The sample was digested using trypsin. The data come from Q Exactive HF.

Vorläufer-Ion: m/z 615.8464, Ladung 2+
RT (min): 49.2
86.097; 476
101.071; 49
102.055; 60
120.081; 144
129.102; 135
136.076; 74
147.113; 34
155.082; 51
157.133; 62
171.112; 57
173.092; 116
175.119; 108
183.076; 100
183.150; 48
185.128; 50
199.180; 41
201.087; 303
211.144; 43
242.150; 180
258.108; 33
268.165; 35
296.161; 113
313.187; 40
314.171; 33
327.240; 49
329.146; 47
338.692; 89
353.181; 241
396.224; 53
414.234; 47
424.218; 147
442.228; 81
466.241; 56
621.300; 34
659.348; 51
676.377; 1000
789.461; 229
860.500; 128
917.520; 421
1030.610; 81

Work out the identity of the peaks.
- y5, 676.377
- imm(L/I), 86.097
- y8, 917.520
- b2, 201.087
- b4-H2O, 353.181
- y6, 789.461
- internal-ALG, 242.150
- b5-H2O, 424.218
- y7, 860.500
- a2, 173.092
- b3-H2O, 296.161
- y1, 175.119
- b2-H2O, 183.076
- y5 2+, 338.692
- b5, 442.228
- y9, 1030.610
- imm(Y), 136.076
- internal-AL-CO, 157.133
- a1, 102.055
- internal-LG, 171.112
- y3, 466.241
- y5-NH3, 659.348
- internal-AL, 185.128
- imm(Q), 101.071
- internal-LP-CO, 183.150
- a5, 414.234
- internal-LP, 211.144
- internal-ALGA, 313.187
- b3, 314.171

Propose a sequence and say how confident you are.
EALGALPLYQR
ID confidence: 99%

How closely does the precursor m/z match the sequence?
m/z calculated: 615.8457. Resulting error: +1.2 ppm.

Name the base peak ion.
You are looking at y5 at m/z 676.377, which corresponds to the last 5 residues (PLYQR), charge 1+.